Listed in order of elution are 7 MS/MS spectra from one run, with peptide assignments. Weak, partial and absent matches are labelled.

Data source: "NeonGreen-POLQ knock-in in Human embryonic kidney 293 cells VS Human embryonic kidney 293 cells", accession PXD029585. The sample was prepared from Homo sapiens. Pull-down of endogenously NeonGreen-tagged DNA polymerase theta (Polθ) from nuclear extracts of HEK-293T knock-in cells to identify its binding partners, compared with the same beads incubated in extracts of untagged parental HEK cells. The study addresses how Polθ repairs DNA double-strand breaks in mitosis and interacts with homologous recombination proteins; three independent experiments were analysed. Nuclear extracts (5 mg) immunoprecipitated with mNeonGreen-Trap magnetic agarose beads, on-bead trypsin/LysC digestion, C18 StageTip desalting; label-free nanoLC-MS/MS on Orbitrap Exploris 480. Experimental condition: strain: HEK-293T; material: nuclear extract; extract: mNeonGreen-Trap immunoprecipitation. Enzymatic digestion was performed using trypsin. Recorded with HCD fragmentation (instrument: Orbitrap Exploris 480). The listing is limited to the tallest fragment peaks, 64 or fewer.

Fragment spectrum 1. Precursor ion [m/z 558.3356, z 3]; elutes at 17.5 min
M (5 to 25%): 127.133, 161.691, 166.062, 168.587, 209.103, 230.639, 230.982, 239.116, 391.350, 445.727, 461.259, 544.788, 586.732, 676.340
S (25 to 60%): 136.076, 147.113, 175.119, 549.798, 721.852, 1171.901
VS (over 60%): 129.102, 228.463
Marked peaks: nothing assigned
Putative peptide: no confident match

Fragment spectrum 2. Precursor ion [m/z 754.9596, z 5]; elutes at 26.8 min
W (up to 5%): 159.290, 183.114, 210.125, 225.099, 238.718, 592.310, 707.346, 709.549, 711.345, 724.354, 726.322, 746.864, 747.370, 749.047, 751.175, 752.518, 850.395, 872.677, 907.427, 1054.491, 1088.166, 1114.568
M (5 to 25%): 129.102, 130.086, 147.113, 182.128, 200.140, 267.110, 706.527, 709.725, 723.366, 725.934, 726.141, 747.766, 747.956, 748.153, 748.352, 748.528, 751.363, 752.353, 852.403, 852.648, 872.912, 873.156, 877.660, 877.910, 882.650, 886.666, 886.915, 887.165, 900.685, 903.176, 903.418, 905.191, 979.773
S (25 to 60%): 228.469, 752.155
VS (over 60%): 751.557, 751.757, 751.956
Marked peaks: nothing assigned
Putative peptide: unknown

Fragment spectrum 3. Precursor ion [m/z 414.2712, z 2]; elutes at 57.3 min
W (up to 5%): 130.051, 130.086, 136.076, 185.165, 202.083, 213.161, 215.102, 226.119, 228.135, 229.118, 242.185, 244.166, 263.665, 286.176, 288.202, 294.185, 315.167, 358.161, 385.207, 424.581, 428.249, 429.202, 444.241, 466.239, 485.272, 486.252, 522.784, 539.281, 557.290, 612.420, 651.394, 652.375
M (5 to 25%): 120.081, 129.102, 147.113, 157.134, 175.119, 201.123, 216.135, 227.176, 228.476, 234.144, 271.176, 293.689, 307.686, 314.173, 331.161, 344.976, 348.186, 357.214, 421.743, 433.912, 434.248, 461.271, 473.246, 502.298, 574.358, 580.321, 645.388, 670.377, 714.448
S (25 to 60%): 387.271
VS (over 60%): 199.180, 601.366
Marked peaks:
601.37	y5
199.18	a2
387.27	y3
502.30	y4
175.12	y1
714.45	y6
227.18	b2
271.18	y2-NH3
314.17	internal VDV
215.10	internal VD
288.20	y2
185.17	internal IV-CO
213.16	internal IV
485.27	y4-NH3
Putative peptide: LIVDVIR (95%)
Likely co-fragmented peptide: LKDLEALLNSK [z=3] - y1 147.11, y2 234.14, b2 242.19, y3 348.19, b3 357.21, y4 461.27, y5 574.36, y6 645.39, b6 670.38

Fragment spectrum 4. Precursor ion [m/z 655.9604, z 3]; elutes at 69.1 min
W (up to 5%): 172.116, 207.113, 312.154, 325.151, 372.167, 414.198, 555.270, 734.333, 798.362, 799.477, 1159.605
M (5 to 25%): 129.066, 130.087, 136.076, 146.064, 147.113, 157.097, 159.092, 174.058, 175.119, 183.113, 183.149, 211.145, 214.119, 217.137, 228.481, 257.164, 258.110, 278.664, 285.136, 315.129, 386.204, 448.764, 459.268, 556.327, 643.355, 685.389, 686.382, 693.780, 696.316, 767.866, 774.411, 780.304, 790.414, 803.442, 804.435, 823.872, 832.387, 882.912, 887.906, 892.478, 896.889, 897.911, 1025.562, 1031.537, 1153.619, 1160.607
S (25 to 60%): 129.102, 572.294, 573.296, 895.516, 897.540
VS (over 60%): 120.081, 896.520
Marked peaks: nothing assigned
Putative peptide: not identified

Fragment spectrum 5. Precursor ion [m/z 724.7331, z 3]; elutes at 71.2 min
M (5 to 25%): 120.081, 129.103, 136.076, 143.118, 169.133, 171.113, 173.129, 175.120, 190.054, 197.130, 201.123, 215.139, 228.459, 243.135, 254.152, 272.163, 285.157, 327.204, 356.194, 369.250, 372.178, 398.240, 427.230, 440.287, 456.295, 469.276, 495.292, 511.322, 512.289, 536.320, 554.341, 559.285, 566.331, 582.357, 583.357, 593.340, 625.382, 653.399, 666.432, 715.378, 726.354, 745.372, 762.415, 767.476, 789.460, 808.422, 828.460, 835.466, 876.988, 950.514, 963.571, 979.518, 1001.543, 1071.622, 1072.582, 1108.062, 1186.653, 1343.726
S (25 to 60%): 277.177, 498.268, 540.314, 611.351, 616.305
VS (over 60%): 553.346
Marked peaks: nothing assigned
Putative peptide: not identified

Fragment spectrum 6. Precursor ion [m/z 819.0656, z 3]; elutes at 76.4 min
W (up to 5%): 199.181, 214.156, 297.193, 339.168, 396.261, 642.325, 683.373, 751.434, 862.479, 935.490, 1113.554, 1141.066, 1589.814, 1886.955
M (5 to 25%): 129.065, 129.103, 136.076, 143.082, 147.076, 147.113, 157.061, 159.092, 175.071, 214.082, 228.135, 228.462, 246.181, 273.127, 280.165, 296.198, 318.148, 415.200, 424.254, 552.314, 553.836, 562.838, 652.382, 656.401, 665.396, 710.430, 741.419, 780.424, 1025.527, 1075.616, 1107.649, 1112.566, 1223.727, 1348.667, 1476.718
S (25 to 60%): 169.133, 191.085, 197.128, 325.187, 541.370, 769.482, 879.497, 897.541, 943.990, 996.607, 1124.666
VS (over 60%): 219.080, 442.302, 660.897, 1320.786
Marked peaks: nothing assigned
Putative peptide: no confident match
Some peaks fit a peptide that may have been co-isolated: SMVPVQVQLDVPVVK [z=2] - y1 147.11, b2 219.08, y2 246.18, b3 318.15, b4 415.20, y4 442.30, y5 541.37, b6 642.33, y6 656.40, y7 769.48, y8 897.54, y9 996.61, y10 1124.67, y12 1320.79

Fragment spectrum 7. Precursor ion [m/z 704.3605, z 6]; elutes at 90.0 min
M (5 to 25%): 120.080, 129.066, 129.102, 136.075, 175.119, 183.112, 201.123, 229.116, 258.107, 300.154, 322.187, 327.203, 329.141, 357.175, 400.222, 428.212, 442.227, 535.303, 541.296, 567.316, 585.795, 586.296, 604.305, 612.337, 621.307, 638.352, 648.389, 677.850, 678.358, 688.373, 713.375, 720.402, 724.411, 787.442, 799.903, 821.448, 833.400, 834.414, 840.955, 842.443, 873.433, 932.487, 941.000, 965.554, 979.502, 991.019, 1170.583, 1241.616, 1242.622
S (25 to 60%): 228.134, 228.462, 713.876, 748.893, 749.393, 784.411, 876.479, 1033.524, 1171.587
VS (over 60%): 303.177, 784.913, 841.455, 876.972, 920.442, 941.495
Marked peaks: nothing assigned
Putative peptide: no peptide assigned
Some peaks fit a peptide that may have been co-isolated: GAVEALAAALAHISGATSVDQR [z=3] - b2 129.07, y1 175.12, b3 228.13, y2 303.18, b4 357.18, b5 428.21, b6 541.30, y5 604.31, b7 612.34, y9 920.44, y10 1033.52, y11 1170.58, y12 1241.62